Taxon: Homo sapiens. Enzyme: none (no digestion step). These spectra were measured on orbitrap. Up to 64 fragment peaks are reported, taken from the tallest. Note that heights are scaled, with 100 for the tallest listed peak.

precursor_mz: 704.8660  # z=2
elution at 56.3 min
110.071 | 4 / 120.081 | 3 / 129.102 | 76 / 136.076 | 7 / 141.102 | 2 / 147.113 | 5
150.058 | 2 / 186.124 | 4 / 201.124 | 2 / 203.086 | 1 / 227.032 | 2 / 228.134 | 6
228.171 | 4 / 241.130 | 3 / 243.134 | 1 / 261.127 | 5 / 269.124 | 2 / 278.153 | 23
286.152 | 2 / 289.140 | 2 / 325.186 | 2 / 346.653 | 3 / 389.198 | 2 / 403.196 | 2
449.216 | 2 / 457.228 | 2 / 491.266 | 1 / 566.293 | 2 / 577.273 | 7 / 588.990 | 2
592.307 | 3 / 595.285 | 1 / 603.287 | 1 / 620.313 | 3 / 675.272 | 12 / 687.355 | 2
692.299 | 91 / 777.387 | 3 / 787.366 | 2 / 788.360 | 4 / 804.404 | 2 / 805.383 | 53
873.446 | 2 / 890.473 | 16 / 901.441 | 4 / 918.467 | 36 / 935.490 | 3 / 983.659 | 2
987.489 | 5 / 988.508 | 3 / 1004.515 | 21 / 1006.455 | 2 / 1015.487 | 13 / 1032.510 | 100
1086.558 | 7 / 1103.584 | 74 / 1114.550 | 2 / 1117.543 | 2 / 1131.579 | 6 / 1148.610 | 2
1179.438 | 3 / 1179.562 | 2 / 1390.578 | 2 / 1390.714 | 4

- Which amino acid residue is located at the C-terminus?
  Methionine (M)

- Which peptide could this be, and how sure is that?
  REYQDLLNVKM 0.99

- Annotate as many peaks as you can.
    150.058 y1
  278.153 y2
  491.266 y4
  286.152 b2
  449.216 b3
  577.273 b4
  692.299 b5
  346.653 b5^2+
  805.383 b6
  403.196 b6^2+
  918.467 b7
  1032.510 b8
  1131.579 b9
  566.293 b9^2+
  261.127 y2-NH3
  269.124 b2-NH3
  675.272 b5-NH3
  787.366 b6-H2O
  788.360 b6-NH3
  901.441 b7-NH3
  1015.487 b8-NH3
  1114.550 b9-NH3
  777.387 a6
  890.473 a7
  1004.515 a8
  1103.584 a9
  228.134 int. LN
  228.171 int. VK
  136.076 immonium Y

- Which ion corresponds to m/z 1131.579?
  m/z 1131.579 is labelled b9, which refers to the first 9 residues (REYQDLLNV), charge 1+.

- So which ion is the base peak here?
  m/z 1032.510 is labelled b8, which refers to the first 8 residues (REYQDLLN), charge 1+.

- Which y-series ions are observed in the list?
  y1, y2 and y4.